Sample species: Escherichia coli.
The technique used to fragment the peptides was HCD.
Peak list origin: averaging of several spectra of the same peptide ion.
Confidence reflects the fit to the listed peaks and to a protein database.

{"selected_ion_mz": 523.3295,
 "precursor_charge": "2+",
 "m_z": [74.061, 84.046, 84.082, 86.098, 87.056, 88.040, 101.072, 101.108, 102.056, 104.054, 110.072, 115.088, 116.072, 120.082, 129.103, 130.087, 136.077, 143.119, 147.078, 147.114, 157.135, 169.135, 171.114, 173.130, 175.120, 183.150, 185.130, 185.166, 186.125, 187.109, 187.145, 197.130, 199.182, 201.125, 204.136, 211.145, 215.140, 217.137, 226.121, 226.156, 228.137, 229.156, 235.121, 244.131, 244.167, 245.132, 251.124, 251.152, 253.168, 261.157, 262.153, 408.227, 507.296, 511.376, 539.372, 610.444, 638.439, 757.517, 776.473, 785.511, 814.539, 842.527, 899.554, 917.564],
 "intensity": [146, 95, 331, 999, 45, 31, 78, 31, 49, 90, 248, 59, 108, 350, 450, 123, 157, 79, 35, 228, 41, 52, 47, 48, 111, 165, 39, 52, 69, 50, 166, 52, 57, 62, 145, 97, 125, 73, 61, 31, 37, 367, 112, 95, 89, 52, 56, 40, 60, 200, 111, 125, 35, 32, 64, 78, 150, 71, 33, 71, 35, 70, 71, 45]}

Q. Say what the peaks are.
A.
ion	m/z
y1+ +K	147.114
y2+ +G	204.136
y3+ +G	261.157
y4+ +F	408.227
y5+ +V	507.296
y8+ +VGI	776.473
b5+	539.372
b6+ +V	638.439
b7+ +F	785.511
b8+ +G	842.527
b9+ +G	899.554
y1-H2O+	129.103
y1-NH3+	130.087
y2-H2O+	186.125
y2-NH3+	187.109
y3-NH3+	244.131
b2-NH3+	253.168
a5+	511.376
a6+	610.444
a7+	757.517
a8+	814.539
immonium K-NH3	84.082
immonium L/I	86.098
immonium K	101.108
immonium F	120.082

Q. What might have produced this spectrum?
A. LRVGIVFGGK [0.99]

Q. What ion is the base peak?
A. That peak, m/z 86.098, is immonium L/I: the immonium ion of leucine or isoleucine.

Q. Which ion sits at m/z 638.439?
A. m/z 638.439 is due to b6+, that is, the first 6 residues (LRVGIV), charge 1+.